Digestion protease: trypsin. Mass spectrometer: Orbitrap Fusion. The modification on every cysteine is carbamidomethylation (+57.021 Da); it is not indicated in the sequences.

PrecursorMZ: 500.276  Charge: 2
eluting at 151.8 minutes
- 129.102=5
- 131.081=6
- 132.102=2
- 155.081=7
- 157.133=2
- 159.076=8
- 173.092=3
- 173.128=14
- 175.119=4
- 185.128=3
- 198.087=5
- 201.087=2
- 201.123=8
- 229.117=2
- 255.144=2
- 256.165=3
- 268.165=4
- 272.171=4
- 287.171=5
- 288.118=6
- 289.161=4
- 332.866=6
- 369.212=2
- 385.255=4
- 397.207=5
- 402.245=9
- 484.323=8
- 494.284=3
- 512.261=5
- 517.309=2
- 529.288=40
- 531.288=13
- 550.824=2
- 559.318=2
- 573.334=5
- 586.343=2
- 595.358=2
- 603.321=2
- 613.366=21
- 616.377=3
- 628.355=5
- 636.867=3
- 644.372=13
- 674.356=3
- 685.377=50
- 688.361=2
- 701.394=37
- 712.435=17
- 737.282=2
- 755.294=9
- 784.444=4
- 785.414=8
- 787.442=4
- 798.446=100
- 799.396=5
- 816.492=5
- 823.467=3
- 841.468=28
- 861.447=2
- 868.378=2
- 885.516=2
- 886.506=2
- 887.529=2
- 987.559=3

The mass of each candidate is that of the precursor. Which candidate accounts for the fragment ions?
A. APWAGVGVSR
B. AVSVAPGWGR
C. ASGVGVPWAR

C.

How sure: strong, 90%
Labelled peaks:
- a2, 131.081
- b2, 159.076
- y1, 175.119
- b3-H2O, 198.087
- internal VGV, 256.165
- y4-NH3, 512.261
- y4, 529.288
- y5, 628.355
- y6, 685.377
- y7, 784.444
- y8, 841.468